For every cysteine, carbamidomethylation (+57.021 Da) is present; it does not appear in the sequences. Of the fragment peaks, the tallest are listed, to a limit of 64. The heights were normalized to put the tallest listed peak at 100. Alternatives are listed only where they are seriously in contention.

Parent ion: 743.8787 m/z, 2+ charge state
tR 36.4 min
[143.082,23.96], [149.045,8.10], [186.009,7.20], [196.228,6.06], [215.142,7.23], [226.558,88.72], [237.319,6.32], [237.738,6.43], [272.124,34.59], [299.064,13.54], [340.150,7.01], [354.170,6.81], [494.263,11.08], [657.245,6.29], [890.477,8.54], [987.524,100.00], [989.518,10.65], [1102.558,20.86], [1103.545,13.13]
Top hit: AAELDPSNTAITQR, probability 0.90
Modified residues: none
Error: +0.3 ppm
Matched intensity: 51%
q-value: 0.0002
Residues whose order the peaks leave open: S7-R14
Marked peaks:
890.477  y_8
987.524  y_9
494.263  y_9++
1102.558  y_10
143.082  b_2
272.124  b_3

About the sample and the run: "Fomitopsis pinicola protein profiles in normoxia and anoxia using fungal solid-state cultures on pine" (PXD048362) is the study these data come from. Sampled organism(s): Fomitopsis pinicola. Proteins were proteolysed with trypsin. Mass spectrometer used: Orbitrap Exploris 480.